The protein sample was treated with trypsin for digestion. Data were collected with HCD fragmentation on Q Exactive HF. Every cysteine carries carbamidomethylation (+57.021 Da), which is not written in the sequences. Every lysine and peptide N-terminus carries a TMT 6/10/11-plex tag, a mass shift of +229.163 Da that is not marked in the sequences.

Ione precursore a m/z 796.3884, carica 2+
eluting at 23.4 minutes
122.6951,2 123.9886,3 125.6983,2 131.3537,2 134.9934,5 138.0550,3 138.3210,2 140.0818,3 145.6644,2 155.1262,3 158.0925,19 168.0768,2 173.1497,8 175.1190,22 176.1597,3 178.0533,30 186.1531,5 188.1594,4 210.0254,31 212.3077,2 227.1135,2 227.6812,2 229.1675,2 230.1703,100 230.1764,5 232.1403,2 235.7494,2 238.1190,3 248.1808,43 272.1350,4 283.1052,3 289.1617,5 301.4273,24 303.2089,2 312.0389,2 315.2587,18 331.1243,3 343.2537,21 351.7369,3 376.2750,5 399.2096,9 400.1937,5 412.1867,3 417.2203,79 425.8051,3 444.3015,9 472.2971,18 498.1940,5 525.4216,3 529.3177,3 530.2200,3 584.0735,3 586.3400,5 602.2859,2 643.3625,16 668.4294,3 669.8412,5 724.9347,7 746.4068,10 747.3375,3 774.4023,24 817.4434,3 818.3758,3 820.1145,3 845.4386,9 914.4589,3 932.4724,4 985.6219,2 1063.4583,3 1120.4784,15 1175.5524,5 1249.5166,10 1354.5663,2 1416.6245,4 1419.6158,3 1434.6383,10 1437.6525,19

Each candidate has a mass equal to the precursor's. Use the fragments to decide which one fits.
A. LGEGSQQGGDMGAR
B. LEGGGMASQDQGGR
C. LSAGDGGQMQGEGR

Chosen: B (LEGGGMASQDQGGR). Number of matched b and y ions: 6 for A, 18 for B and 4 for C.

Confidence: 0.99
Fragment annotation: 158.0925 is y1-NH3, 175.1190 is y1, 230.1703 is intact tag, 232.1403 is y2, 272.1350 is y3-NH3, 289.1617 is y3, 315.2587 is a1, 331.1243 is internal SQD, 343.2537 is b1, 399.2096 is y4-H2O, 400.1937 is y4-NH3, 417.2203 is y4, 444.3015 is a2, 472.2971 is b2, 529.3177 is b3, 586.3400 is b4, 643.3625 is b5, 746.4068 is a6, 747.3375 is y7, 774.4023 is b6, 817.4434 is a7, 818.3758 is y8, 845.4386 is b7, 914.4589 is b8-H2O, 932.4724 is b8, 1063.4583 is y11, 1120.4784 is y12, 1175.5524 is b10, 1249.5166 is y13